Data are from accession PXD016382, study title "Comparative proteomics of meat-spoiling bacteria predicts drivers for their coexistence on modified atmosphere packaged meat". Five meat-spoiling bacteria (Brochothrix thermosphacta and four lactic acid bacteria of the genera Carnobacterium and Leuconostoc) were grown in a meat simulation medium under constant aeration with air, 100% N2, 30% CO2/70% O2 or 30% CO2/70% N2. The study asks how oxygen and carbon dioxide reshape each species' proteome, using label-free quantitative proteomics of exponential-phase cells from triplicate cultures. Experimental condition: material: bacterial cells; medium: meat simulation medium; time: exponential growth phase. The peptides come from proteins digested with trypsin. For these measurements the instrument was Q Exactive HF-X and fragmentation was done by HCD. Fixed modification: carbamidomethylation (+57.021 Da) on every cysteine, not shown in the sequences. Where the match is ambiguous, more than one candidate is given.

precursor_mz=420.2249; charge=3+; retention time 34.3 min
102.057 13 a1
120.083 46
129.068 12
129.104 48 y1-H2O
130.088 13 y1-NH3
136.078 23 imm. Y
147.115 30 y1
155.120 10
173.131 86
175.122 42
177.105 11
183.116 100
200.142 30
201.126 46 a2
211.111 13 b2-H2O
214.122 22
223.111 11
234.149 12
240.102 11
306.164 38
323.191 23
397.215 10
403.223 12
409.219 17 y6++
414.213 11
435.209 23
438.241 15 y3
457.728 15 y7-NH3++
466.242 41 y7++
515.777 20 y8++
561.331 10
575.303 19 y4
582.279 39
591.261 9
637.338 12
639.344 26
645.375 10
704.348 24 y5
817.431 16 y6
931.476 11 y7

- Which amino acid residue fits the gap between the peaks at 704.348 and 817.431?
  The distance between the peaks is 113.083, which fits the residue mass of leucine or isoleucine (L/I), 113.084.

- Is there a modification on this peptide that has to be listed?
  The answer is no.

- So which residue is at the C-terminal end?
  It is lysine (K).

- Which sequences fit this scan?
  EVVNLEHYQK
Match confidence: confident

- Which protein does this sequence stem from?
  Master regulator for biofilm formation via regulation of RNase Y (rnyA, A0A1D2L3A4, Brochothrix thermosphacta), residues 53 to 62.

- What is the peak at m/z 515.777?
  At m/z 515.777 the ion is y8++, which denotes the last 8 residues (VNLEHYQK), charge 2+.